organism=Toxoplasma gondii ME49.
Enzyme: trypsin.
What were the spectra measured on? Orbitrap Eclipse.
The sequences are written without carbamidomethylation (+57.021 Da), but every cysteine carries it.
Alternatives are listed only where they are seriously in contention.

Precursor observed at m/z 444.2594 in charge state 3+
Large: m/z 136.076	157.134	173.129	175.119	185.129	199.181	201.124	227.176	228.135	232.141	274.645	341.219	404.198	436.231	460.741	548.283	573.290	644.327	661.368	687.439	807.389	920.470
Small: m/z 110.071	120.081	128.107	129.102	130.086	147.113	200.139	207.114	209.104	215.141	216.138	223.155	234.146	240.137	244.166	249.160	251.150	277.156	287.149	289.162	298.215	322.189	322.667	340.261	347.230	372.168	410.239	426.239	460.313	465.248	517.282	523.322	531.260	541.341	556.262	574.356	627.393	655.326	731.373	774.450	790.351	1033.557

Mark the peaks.
175.119 is y1, 289.162 is y2, 436.231 is y3, 573.290 is y4, 287.149 is y4++, 644.327 is y5, 322.667 is y5++, 807.389 is y6, 404.198 is y6++, 920.470 is y7, 460.741 is y7++, 1033.557 is y8, 517.282 is y8++, 185.129 is b2, 298.215 is b3, 687.439 is b6, 556.262 is y4-NH3, 157.134 is a2, 209.104 is int. AH, 249.160 is int. LY-CO, 277.156 is int. LY, 372.168 is int. YAH, 110.071 is Imm-H, 120.081 is Imm-F, 136.076 is Imm-Y

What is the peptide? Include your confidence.
ALILLYAHFNR
Est. probability: 99%
Another precursor seems to contribute: LLLPEFR/2 at m/z 444.27, with 227.176 is b2, 322.189 is y2, 340.261 is b3, 548.283 is y4, 661.368 is y5, 774.450 is y6